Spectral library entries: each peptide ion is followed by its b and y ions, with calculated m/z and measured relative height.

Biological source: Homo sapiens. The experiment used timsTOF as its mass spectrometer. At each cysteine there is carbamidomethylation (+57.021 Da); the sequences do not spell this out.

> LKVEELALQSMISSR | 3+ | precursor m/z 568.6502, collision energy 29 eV
349.1830	26	y3
462.2671	54	y4
470.2973	29	b4
593.3076	28	y5
680.3396	51	y6
682.3480	16	y12^2+
712.4240	73	b6
731.8821	71	y13^2+
783.4611	100	b7
808.3982	46	y7
896.5452	16	b8
921.4822	32	y8
992.5193	43	y9
1024.6038	22	b9

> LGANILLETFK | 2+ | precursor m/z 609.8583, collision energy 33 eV
294.1812	68	y2
356.1928	23	b4
395.2289	45	y3
524.2715	27	y4
582.3610	44	b6
637.3555	44	y5
750.4396	100	y6
863.5237	51	y7
977.5666	36	y8
1048.6038	8	y9
1105.6252	22	y10

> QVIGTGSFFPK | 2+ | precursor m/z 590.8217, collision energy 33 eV
228.1343	8	b2
244.1656	35	y2
341.2183	10	b3
391.2340	35	y3
398.2398	11	b4
538.3024	12	y4
625.3344	5	y5
643.3409	5	b7
682.3559	15	y6
783.4036	5	y7
840.4250	100	y8
937.4778	5	b9
953.5091	55	y9
1034.5305	12	b10
1052.5775	3	y10